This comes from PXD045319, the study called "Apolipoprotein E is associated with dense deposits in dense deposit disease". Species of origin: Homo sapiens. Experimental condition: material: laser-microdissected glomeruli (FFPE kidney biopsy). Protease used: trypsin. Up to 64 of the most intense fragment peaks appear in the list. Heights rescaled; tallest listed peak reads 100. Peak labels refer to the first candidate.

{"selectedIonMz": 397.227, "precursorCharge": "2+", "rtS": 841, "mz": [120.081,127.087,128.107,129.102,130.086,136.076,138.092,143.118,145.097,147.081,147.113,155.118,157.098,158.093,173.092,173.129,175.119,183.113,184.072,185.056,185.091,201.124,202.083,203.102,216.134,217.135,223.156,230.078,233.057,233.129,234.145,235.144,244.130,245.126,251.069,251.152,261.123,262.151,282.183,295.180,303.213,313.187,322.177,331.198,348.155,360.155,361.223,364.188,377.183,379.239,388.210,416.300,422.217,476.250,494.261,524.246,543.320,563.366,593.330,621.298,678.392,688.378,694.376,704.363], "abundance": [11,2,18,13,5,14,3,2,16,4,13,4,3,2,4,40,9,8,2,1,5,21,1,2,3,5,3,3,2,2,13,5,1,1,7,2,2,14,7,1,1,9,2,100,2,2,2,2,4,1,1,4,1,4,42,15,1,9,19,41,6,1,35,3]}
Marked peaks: 147.113 -> y1 +K, 234.145 -> y2 +S, 331.198 -> y3 +P, 494.261 -> y4 +Y, 593.330 -> y5 +V, 694.376 -> y6 +T, 201.124 -> b2 +VT, 129.102 -> y1-H2O, 130.086 -> y1-NH3, 216.134 -> y2-H2O, 313.187 -> y3-H2O, 476.250 -> y4-H2O, 183.113 -> b2-H2O, 282.183 -> b3-H2O, 173.129 -> a2, 157.098 -> int(PS-CO), 185.091 -> int(PS), 233.129 -> int(YP-CO), 261.123 -> int(YP), 348.155 -> int(YPS), 364.188 -> int(TVY), 136.076 -> Imm-Y
Proposed peptides:
1. VTVYPSK | 99%
Molecular formula: C37H60N8O11; Cleavages seen: 6 of 6; Measured neutral mass: 792.439 Da